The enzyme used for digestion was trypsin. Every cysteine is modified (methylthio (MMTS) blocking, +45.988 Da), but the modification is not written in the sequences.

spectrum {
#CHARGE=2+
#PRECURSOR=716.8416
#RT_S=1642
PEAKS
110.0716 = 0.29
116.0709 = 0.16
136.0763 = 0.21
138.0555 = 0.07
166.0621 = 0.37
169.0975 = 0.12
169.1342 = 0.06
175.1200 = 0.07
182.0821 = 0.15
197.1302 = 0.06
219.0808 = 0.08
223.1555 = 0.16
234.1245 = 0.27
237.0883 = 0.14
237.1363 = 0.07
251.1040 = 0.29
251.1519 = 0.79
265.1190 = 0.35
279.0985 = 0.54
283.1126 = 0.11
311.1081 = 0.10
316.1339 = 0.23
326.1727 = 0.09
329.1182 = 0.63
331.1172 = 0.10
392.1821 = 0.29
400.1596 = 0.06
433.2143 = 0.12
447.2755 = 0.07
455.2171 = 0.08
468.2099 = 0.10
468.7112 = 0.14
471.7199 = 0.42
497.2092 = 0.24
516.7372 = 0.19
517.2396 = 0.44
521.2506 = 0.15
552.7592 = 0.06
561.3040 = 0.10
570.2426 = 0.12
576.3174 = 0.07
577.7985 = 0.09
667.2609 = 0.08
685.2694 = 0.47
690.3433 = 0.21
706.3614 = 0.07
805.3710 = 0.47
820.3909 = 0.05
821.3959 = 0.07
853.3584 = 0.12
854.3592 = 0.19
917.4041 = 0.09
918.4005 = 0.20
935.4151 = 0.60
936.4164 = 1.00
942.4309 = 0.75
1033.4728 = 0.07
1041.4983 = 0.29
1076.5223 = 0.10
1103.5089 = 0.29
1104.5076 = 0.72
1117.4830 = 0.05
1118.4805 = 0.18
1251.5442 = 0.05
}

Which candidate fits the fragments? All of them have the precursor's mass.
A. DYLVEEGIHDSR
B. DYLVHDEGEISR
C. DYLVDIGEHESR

Answer: B (DYLVHDEGEISR).

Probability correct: 99%
Peak annotations:
mz,ion
110.07,imm. H
136.08,imm. Y
175.12,y1+
251.10,a2+
279.10,b2+
392.18,b3+
471.72,y8++
521.25,y9++
561.30,y5+
577.80,y10++
690.34,y6+
805.37,y7+
942.43,y8+
1041.50,y9+